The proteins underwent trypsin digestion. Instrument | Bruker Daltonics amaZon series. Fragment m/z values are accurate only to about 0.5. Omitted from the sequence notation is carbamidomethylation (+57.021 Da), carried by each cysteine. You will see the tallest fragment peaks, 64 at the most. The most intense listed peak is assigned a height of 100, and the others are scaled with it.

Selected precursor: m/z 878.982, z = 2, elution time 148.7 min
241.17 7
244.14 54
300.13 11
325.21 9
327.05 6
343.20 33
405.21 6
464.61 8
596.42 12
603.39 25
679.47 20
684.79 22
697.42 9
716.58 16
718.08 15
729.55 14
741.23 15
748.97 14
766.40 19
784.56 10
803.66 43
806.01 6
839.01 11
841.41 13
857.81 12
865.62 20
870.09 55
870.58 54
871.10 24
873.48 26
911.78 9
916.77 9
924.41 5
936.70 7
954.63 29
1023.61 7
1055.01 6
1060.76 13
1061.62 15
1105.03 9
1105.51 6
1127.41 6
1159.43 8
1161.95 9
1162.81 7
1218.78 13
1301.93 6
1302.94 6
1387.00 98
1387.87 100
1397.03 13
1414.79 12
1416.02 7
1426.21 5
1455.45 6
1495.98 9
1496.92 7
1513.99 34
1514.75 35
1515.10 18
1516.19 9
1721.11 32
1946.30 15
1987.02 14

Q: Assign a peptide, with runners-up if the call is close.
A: IEGAPAGTSGISLFLVPK (99%)

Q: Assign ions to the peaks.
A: 244.14: y2, 300.13: b3, 325.21: y3-H2O, 343.20: y3, 596.42: b7, 603.39: y5, 679.47: b8-H2O, 697.42: b8, 716.58: y6, 729.55: y15^2, 766.40: b9-H2O, 784.56: b9, 803.66: y7, 841.41: b10, 870.09: parent-H2O^2, 916.77: y8, 936.70: b11-H2O, 954.63: b11, 1023.61: b12-H2O, 1060.76: y10, 1161.95: y11, 1162.81: y11 M+1, 1218.78: y12, 1301.93: b14, 1302.94: b14 M+1, 1387.00: y14, 1387.87: y14 M+1, 1397.03: b15-H2O, 1414.79: b15, 1495.98: b16-H2O, 1513.99: b16, 1514.75: y16

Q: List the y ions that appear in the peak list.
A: y2, y3, y5, y6, y7, y8, y10, y11, y12, y14, y15 and y16.

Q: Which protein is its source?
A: Acyl-CoA dehydrogenase (acdA4, A0A975BB68), residues 216 to 233.